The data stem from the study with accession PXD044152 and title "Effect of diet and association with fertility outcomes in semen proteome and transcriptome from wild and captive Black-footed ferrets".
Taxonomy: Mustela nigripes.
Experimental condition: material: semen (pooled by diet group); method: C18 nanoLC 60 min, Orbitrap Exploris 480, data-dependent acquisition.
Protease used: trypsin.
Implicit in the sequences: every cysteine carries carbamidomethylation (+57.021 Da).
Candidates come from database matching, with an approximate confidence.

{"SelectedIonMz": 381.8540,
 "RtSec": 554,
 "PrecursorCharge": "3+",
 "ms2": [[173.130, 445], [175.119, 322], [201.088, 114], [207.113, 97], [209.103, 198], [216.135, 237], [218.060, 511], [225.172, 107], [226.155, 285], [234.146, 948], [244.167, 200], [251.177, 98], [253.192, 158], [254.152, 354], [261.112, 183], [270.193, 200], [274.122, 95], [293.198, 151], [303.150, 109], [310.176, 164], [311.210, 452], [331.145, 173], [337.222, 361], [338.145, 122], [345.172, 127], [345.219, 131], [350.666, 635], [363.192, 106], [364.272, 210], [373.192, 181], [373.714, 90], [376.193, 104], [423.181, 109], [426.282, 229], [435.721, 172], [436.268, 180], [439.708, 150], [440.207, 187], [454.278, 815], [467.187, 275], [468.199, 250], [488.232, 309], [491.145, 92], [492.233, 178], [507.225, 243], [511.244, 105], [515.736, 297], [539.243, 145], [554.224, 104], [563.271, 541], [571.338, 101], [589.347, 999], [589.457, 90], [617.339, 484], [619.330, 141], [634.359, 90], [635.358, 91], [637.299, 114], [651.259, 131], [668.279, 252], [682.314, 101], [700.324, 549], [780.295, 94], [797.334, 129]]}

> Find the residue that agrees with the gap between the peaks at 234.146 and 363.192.
The separation is 129.046, consistent with glutamate (E) at residue mass 129.043.

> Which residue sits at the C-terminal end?
K, lysine.

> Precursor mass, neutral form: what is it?
Applying (m/z − 1.00728) × 3 yields 1142.540 Da.

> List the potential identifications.
* LCGIHAEESK (confidence 0.99)

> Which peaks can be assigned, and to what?
y(2)-H2O+ at 216.14; y(2)+ at 234.15; b(2)+ at 274.12; a(3)+ at 303.15; b(3)+ at 331.15; internal HAE at 338.15; y(3)-H2O+ at 345.17; y(6)++ at 350.67; y(3)+ at 363.19; y(8)++ at 435.72; internal HAEE at 467.19; y(4)+ at 492.23; y(9)-NH3++ at 507.23; y(9)++ at 515.74; y(5)+ at 563.27; y(6)-H2O+ at 682.31; y(6)+ at 700.32

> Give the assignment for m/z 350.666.
m/z 350.666 is identified as y(6)++, representing the last 6 residues (HAEESK), charge 2+.

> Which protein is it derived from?
Leucine zipper protein 2 (LUZP2, A0A8U0RDN4, Mustela putorius), residues 60 to 69.

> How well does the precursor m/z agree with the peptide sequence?
Compared with the calculated m/z (381.8536), the error amounts to +1.0 ppm.